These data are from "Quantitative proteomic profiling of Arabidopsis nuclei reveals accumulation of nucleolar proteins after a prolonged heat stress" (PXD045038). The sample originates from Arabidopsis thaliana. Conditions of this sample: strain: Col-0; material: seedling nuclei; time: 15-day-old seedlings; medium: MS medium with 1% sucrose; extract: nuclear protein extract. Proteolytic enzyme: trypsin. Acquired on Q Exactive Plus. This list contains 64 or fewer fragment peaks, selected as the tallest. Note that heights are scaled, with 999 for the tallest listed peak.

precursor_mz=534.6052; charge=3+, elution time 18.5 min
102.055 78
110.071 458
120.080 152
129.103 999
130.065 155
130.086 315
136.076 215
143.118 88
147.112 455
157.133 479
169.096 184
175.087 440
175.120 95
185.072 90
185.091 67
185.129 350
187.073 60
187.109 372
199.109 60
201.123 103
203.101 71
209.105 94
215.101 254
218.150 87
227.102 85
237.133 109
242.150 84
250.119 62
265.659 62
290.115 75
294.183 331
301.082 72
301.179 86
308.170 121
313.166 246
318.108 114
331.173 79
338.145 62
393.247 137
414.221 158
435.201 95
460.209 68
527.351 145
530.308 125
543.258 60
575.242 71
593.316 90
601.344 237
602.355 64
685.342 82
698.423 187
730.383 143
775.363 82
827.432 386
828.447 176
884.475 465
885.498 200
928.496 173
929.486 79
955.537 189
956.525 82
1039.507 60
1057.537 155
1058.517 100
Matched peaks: y1 +K (147.112) | y2 +F (294.183) | y3 +V (393.247) | y4 +H (530.308) | y4²⁺ (265.659) | y5 +A (601.344) | y5²⁺ (301.179) | y6 +E (730.383) | y7 +P (827.432) | y7²⁺ (414.221) | y8 +T (928.496) | y9 +E (1057.537) | y10²⁺ +K (593.316) | b2 +VD (215.101) | b6 (775.363) | y1-H2O (129.103) | y1-NH3 (130.086) | y9-H2O (1039.507) | y11-H2O²⁺ (685.342) | a2 (187.109) | int(AHV) (308.170) | int(EAH) (338.145) | int(PEAH) (435.201) | int(DW(ox)KE) (575.242) | immonium E (102.055) | immonium H (110.071) | immonium F (120.080)
Best hit: VDW(ox)KETPEAHVFK, probability 90%
Elemental formula: C74H108N18O22
Calculated mass: 1600.7886 Da
Error: +3.3 ppm
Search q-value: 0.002
Residues the ladder does not order: V1-D2